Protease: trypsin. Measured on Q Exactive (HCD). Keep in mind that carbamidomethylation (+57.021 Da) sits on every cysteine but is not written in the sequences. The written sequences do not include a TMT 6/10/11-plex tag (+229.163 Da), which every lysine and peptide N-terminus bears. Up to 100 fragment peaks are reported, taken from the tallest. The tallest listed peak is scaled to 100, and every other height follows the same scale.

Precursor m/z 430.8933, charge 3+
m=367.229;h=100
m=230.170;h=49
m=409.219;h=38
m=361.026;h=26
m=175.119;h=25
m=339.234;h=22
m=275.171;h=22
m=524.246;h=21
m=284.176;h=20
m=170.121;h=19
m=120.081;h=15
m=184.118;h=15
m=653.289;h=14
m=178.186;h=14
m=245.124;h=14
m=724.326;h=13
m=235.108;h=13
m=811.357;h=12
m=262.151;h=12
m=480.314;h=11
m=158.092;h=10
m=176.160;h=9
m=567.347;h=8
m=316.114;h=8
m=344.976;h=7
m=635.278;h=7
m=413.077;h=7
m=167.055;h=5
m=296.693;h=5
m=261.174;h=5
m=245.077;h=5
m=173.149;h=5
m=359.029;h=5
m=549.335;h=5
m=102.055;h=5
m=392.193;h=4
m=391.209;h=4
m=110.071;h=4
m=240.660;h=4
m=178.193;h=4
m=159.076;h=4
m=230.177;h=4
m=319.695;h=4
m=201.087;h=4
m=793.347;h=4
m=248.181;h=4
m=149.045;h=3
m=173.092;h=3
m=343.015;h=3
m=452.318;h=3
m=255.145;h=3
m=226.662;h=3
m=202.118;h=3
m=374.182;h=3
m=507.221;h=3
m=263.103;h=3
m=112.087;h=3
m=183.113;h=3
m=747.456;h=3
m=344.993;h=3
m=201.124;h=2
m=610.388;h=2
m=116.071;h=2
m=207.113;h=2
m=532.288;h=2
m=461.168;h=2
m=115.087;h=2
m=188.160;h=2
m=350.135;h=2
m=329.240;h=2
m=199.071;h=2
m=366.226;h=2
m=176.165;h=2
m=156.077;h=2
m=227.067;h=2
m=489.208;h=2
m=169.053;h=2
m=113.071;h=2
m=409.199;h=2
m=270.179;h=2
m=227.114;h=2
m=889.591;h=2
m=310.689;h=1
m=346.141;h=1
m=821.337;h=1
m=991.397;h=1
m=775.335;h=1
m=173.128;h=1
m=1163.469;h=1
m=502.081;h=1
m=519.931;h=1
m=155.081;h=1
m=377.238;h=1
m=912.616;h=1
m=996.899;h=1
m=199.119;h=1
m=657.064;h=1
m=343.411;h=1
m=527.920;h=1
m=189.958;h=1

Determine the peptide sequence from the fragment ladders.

Since the precursor at m/z 430.8933 has charge 3+, its neutral mass is 1289.658 Da.

y ions: C-terminus first, starting mass water plus a proton (19.018):
y1 175.119: +156.101 = R
y2 262.151: +87.032 = S
y3 409.219: +147.068 = F
y4 524.246: +115.027 = D
y5 653.289: +129.043 = E
y6 724.326: +71.037 = A
y7 811.357: +87.031 = S
Whole peptide (MH+) minus the last y ion: 479.31 = possibly H + L/I, after taking off the terminal +229.16 (order not shown)

b series, reading in from the N-terminus, initial value a proton (1.007):
b1 367.229: +366.222 = H with the terminal +229.16
b2 480.314: +113.085 = L/I
b3 567.347: +87.033 = S

Peptide matched to the spectrum: HLSAEDFSR, computed mass 1289.657 Da. Caveat: nothing in these steps tells L from I.

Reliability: 99%
Marked peaks:
- 175.119: y1 +R
- 262.151: y2 +S
- 409.219: y3 +F
- 524.246: y4 +D
- 653.289: y5 +E
- 724.326: y6 +A
- 811.357: y7 +S
- 367.229: b1 +H
- 184.118: b1²⁺
- 480.314: b2 +L
- 240.660: b2²⁺
- 567.347: b3 +S
- 284.176: b3²⁺
- 319.695: b4²⁺ +A
- 158.092: y1-NH3
- 245.124: y2-NH3
- 391.209: y3-H2O
- 392.193: y3-NH3
- 507.221: y4-NH3
- 635.278: y5-H2O
- 793.347: y7-H2O
- 549.335: b3-H2O
- 275.171: b3-H2O²⁺
- 310.689: b4-H2O²⁺
- 339.234: a1
- 452.318: a2
- 159.076: internal-SA
- 173.092: internal-AE-CO
- 173.128: internal-LS-CO
- 183.113: internal-LS-H2O
- 201.087: internal-AE
- 201.124: internal-LS
- 207.113: internal-FS-CO
- 227.067: internal-ED-H2O
- 235.108: internal-FS
- 245.077: internal-ED
- 263.103: internal-DF
- 316.114: internal-AED
- 350.135: internal-DFS
- 102.055: E immonium
- 110.071: H immonium
- 112.087: R-NH3 immonium
- 120.081: F immonium
- 230.170: tag ion